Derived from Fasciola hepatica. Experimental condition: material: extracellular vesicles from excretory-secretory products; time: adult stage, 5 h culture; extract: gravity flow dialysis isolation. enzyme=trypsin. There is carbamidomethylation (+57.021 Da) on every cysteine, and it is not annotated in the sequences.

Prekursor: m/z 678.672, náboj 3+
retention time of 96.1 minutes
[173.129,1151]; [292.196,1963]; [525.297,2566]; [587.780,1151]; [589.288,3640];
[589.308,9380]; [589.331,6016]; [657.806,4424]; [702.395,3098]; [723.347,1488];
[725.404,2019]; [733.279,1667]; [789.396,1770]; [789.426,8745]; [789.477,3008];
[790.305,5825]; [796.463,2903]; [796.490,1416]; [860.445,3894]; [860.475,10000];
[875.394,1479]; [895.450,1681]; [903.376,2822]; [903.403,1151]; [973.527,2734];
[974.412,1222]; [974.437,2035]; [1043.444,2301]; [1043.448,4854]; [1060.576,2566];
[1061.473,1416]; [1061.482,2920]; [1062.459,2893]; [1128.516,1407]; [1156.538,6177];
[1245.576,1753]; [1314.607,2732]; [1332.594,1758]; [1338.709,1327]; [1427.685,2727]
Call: NRGNMCGIASLASLPM[+15.9949]VAR
Certainty: 99%
Mods: oxidation on M16
Calculated mass: 2032.9969 Da
Intensity explained: 62%
Bonds covered: 9 of 18
Neutral mass: 2032.994 Da
Peak labels:
| m/z | ion |
|---|---|
| 587.78 | b11++ |
| 589.31 | y5 |
| 657.81 | b13-H2O++ |
| 702.40 | y6 |
| 723.35 | b14++ |
| 733.28 | b6 |
| 789.43 | y7 |
| 790.31 | b7 |
| 796.46 | y8-CH4SO |
| 860.48 | y8 |
| 875.39 | a8 |
| 903.40 | b8 |
| 974.44 | b9 |
| 1043.45 | b10-H2O |
| 1060.58 | y10 |
| 1061.47 | b10 |
| 1156.54 | b11-H2O |
| 1245.58 | b12 |
| 1314.61 | b13-H2O |
| 1332.59 | b13 |
| 1427.69 | b14-H2O |